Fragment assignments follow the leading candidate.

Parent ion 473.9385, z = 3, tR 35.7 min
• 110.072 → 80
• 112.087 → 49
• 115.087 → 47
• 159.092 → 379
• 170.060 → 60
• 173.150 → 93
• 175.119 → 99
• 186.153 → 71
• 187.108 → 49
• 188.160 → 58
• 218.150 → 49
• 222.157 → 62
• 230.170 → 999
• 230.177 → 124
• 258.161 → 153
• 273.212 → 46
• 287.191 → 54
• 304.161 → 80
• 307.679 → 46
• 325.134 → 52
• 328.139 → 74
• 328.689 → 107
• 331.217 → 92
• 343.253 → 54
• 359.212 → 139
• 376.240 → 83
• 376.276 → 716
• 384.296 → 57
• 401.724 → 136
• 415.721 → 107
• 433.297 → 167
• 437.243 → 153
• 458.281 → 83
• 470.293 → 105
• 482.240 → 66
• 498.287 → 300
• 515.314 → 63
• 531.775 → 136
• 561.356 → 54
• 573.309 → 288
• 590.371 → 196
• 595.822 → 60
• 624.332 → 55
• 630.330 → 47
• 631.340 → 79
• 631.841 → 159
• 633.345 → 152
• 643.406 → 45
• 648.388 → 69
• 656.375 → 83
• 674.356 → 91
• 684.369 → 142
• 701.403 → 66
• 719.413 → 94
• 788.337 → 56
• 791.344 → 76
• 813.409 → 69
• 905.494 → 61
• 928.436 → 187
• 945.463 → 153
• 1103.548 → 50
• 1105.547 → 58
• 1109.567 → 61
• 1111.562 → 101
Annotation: y1 +K(tmt) 376.276, y3 +DV 590.371, y4 +E 719.413, y5 +W 905.494, b1 +(tmt)-E 359.212, b2 +R 515.314, b2++ 258.161, b4++ +WE 415.721, b5 +D 945.463, y4-H2O 701.403, b2-NH3 498.287, b3-NH3 684.369, b4-NH3 813.409, b5-NH3 928.436, a1 331.217, imm R-NH3 112.087, imm W 159.092, whole tag 230.170
Likeliest peptide: (tmt)-ERWEDVK(tmt) 99%
PTMs: a TMT 6/10/11-plex tag on the N-terminus and a TMT 6/10/11-plex tag on K7
Formula: C58[13C]8H104N14[15N]2O18
Precursor mass error: +0.9 ppm
Intensity explained: 51%
Bonds covered: 6 of 6
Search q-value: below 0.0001
Organism: Homo sapiens
Stretches of unproven order: none

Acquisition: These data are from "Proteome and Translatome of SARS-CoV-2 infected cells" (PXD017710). The sample comes from Homo sapiens. Experimental condition: run type: fraction series; material: cells; fraction: 3. Digestion was done with trypsin. Spectra were recorded on Q Exactive HF using HCD fragmentation.